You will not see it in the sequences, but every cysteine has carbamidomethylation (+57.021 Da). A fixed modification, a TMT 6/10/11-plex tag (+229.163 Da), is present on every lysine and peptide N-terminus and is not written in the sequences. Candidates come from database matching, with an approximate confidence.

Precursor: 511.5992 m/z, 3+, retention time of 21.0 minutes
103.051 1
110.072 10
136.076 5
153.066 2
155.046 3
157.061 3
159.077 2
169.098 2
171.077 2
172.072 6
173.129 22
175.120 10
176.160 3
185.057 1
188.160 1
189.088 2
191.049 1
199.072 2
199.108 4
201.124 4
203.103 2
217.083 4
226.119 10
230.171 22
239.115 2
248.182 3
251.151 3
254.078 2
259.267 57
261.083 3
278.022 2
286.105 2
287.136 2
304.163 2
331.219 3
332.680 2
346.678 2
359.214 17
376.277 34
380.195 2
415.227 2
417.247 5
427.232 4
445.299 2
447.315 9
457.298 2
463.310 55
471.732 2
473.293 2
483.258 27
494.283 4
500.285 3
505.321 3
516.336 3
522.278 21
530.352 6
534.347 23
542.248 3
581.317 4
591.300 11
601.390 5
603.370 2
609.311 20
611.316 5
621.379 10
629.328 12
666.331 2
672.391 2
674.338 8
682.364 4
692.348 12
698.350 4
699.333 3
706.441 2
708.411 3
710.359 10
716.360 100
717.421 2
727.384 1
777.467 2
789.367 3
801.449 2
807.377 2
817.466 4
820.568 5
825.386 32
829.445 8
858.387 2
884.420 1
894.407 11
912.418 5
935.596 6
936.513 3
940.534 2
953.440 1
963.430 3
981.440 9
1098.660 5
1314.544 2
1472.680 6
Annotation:
* 376.277 = y1 +K
* 463.310 = y2 +S
* 534.347 = y3 +A
* 621.379 = y4 +S
* 708.411 = y5 +S
* 359.214 = b1 +E
* 522.278 = b2 +Y
* 609.311 = b3 +S
* 710.359 = b4 +T
* 825.386 = b5 +D
* 912.418 = b6 +S
* 445.299 = y2-H2O
* 516.336 = y3-H2O
* 603.370 = y4-H2O
* 591.300 = b3-H2O
* 692.348 = b4-H2O
* 807.377 = b5-H2O
* 894.407 = b6-H2O
* 981.440 = b7-H2O
* 331.219 = a1
* 494.283 = a2
* 581.317 = a3
* 682.364 = a4
* 884.420 = a6
* 136.076 = Y immonium
* 230.171 = whole tag
Call: EYSTDSSASK
Estimated probability: 0.99
Alternative assignments: nothing close
Molecular formula: C59[13C]8H107N13[15N]2O25
Precursor error: -0.9 ppm
Share of listed intensity explained: 42%
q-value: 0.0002
Residues whose order the peaks leave open: none

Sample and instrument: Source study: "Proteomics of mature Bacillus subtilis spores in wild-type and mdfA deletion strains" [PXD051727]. The origin of the sample is Bacillus subtilis PY79. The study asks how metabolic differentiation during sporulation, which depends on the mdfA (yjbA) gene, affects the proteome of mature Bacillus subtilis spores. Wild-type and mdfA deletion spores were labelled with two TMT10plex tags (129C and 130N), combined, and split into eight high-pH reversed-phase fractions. Sample details: strain: PY79; material: mature spores; extract: high pH reversed-phase peptide fraction; fraction: 1. The digestion used trypsin. Run on Orbitrap Fusion.